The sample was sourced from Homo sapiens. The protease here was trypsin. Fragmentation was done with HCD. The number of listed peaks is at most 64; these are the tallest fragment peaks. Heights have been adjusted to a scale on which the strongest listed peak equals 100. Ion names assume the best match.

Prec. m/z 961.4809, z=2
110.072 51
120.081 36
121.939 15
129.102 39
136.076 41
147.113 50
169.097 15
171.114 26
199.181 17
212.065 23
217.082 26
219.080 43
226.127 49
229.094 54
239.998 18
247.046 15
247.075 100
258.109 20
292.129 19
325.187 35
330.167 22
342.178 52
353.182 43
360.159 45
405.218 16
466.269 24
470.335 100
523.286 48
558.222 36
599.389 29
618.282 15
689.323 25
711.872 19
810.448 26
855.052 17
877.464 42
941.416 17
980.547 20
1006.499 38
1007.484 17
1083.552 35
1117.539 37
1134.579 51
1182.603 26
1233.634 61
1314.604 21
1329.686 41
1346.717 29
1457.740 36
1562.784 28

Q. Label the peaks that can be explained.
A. 147.113 (y1 +K), 470.335 (y4 +PIL), 877.464 (y7 +YDE), 1006.499 (y8 +E), 1134.579 (y9 +Q), 1233.634 (y10 +V), 1346.717 (y11 +L), 1562.784 (y13 +SE), 247.075 (b2 +DM), 360.159 (b3 +L), 689.323 (b6 +SEL), 129.102 (y1-H2O), 1117.539 (y9-NH3), 1329.686 (y11-NH3), 1457.740 (y12-H2O), 558.222 (b5-H2O), 219.080 (a2), 217.082 (internal SE), 258.109 (internal QE), 330.167 (internal LSE), 136.076 (Y immonium)

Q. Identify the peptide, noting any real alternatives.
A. DMLSELVQEYDEPILK
Confidence: very strong

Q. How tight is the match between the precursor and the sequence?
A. The error is +4.3 ppm relative to the theoretical m/z of 961.4768.

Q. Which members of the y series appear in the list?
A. y1, y4, y7, y8, y9, y10, y11 and y13.